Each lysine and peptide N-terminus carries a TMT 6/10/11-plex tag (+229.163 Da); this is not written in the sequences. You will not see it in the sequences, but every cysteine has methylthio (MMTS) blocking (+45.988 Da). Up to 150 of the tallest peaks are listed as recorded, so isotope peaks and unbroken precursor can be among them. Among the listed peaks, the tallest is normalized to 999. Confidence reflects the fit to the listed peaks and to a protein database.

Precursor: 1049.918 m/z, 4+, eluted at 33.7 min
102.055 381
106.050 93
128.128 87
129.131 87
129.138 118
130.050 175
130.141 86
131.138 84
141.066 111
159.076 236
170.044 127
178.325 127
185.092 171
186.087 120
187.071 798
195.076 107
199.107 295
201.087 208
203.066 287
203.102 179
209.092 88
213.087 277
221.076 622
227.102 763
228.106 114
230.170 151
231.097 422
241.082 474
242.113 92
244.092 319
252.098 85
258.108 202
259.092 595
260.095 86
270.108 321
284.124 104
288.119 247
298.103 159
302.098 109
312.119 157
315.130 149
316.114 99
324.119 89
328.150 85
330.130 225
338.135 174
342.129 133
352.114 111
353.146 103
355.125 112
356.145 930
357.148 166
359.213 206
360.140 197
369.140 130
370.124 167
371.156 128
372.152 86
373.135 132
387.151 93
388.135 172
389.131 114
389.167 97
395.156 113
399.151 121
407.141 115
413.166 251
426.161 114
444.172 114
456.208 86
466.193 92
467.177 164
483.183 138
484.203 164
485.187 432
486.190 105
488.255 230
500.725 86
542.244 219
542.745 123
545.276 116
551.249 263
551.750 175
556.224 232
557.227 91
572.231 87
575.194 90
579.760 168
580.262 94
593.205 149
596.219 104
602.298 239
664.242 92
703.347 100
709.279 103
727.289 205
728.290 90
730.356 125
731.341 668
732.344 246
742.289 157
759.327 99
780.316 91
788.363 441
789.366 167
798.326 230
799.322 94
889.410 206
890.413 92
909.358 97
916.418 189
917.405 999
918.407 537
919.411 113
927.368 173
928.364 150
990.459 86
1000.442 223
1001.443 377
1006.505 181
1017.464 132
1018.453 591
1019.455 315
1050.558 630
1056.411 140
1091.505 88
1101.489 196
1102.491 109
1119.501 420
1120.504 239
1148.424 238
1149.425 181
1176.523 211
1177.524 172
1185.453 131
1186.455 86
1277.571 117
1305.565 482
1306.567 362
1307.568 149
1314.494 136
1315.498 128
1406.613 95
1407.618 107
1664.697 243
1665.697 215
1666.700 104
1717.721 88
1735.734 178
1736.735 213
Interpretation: EEGGEGETTGETEEAPEEGAGGEAEEEEPEEEAGEGEDS
Match confidence: high, 99%
Mods: only the fixed ones
Molecular formula: C162[13C]4H247N40[15N]O86
Monoisotopic mass: 4195.6319 Da
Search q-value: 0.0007
Taxon: Mus musculus
Measured neutral mass: 4195.643 Da
Assignments: 102.055 -> imm(E), 106.050 -> y1+, 128.128 -> reporter, 129.131 -> reporter, 129.138 -> reporter, 130.141 -> reporter, 131.138 -> reporter, 186.087 -> int GAG, 203.066 -> y2-H2O+, 221.076 -> y2+, 230.170 -> cleaved tag, 244.092 -> int EGG, 258.108 -> int EGA, 270.108 -> int GET-H2O, 288.119 -> int GET, 298.103 -> int EGE-H2O, 302.098 -> int GED, 312.119 -> int EEA-H2O, 315.130 -> int EGAG, 316.114 -> int EGE, 330.130 -> int EEA, 338.135 -> int PEE-H2O, 342.129 -> int ETE-H2O, 356.145 -> int PEE, 357.148 -> int PEE iso1, 359.213 -> b1+, 360.140 -> int ETE, 370.124 -> int EEE-H2O, 373.135 -> int EGGE, 387.151 -> int EEGA, 388.135 -> int EEE, 389.131 -> y4-H2O+, 389.167 -> int GETT, 407.141 -> y4+, 413.166 -> int PEEG, 484.203 -> int PEEGA, 485.187 -> int EEEP, 486.190 -> int EEEP iso1, 488.255 -> b2+, 545.276 -> b3+, 556.224 -> int PEEEA, 557.227 -> int PEEEA iso1, 575.194 -> y6-H2O+, 593.205 -> y6+, 602.298 -> b4+, 664.242 -> y7+, 703.347 -> a5+, 731.341 -> b5+, 732.344 -> b5+ iso1, 788.363 -> b6+, 789.366 -> b6+ iso1, 889.410 -> a7+, 890.413 -> a7+ iso1, 917.405 -> b7+, 918.407 -> b7+ iso1, 919.411 -> b7+ iso2, 990.459 -> a8+, 1000.442 -> b8-H2O+, 1018.453 -> b8+, 1019.455 -> b8+ iso1, 1091.505 -> a9+, 1101.489 -> b9-H2O+, 1102.491 -> b9-H2O+ iso1, 1119.501 -> b9+, 1120.504 -> b9+ iso1, 1148.424 -> y11+, 1149.425 -> y11+ iso1, 1176.523 -> b10+, 1177.524 -> b10+ iso1, 1277.571 -> a11+, 1305.565 -> b11+, 1306.567 -> b11+ iso1, 1307.568 -> b11+ iso2, 1406.613 -> b12+, 1407.618 -> b12+ iso1, 1664.697 -> b14+, 1665.697 -> b14+ iso1, 1666.700 -> b14+ iso2, 1717.721 -> b15-H2O+, 1735.734 -> b15+, 1736.735 -> b15+ iso1

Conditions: Biological source: Mus musculus. The sample: strain: C57BL/6J; material: quadriceps muscle; extract: TiO2 phosphopeptide enrichment (acetyl-lysine flow-through); sex: female; mixed groups: young, aged, aged + Corylin, pooled reference. The peptides result from digestion with trypsin. The peptides were measured on Orbitrap Fusion Lumos.